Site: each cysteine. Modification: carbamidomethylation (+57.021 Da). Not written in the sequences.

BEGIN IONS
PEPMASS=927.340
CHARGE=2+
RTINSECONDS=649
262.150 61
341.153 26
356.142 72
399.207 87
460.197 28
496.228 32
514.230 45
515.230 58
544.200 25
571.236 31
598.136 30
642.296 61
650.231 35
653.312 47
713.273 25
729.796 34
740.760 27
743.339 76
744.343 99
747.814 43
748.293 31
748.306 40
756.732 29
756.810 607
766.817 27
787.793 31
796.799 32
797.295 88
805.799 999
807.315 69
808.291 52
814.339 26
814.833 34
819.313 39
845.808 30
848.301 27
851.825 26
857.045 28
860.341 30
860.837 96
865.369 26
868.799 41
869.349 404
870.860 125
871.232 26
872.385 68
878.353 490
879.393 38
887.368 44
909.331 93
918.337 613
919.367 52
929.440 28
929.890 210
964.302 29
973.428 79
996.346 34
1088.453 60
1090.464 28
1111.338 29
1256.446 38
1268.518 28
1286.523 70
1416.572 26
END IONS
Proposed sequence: ENPEES[+79.9663]DTETQDHSR, 0.99
Modified residues: phosphorylation on S6 | Molecular formula: C68H105N22O37P | Share of listed intensity explained: 59% | Backbone bonds with an ion: 9 of 14 | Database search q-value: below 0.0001
Assigned peaks:
y2 262.150
y3 399.207
y4 514.230
y5 642.296
y6 743.339
y7 872.385
y8 973.428
y9 1088.453
y13++ 805.799
b9 1111.338
y4-H2O 496.228
y11-H3PO4 1286.523
y13-H3PO4++ 756.810
y13-H2O++ 796.799
parent-H3PO4++ 878.353
parent-H2O++ 918.337
int(PEE) 356.142
int(TETQ) 460.197

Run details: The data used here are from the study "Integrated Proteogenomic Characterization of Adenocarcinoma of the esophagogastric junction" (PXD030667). Sample origin: Homo sapiens. Tissue ground in liquid nitrogen, Triton X-100 lysis, TCA precipitation, trypsin digestion; IMAC phosphopeptide enrichment for phosphoproteome; nanoElute nanoLC on 25 cm C18 column, timsTOF Pro in PASEF mode. For digestion, trypsin was used.